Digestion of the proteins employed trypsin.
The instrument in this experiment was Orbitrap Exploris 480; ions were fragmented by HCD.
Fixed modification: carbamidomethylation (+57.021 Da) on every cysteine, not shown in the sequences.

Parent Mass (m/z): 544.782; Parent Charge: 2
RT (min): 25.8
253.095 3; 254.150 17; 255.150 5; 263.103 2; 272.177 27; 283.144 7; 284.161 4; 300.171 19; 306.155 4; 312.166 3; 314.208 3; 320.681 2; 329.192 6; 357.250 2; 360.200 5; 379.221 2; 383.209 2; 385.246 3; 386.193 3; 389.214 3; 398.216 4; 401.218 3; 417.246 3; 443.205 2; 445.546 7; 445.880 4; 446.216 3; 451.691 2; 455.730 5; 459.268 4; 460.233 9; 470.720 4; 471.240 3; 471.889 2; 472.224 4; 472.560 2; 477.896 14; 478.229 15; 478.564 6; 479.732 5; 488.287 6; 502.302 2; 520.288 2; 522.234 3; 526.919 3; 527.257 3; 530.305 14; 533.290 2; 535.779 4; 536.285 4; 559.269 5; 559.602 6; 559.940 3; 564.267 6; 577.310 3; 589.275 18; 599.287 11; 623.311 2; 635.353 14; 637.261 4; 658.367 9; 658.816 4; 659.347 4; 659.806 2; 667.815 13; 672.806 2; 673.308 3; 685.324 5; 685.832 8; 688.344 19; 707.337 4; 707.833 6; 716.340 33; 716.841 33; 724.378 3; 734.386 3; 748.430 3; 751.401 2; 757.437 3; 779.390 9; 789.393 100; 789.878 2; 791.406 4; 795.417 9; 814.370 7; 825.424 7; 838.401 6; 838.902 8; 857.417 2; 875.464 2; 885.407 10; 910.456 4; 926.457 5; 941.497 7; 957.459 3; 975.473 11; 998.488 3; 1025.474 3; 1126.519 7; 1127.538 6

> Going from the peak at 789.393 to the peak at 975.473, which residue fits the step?
The gap is 186.080, which matches tryptophan (W), residue mass 186.079.

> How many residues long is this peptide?
Its length is 9 residues.

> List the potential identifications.
LWTVEMGPR, probability 99%

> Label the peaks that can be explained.
- b2, 300.17
- y3-NH3, 312.17
- y3, 329.19
- b3-H2O, 383.21
- y7-H2O^2+, 386.19
- b3, 401.22
- y4-NH3, 443.21
- y4, 460.23
- parent-H2O^2+, 535.78
- parent-H2O^2+ M+1, 536.29
- y5, 589.28
- y6, 688.34
- y7, 789.39
- y8-H2O, 957.46
- y8, 975.47
Probably co-isolated: YRPILNAATMLGQGK, charge 3, m/z 544.97; its peaks: y4 389.21, y5 502.30, b4 530.31, y7 734.39, b6 757.44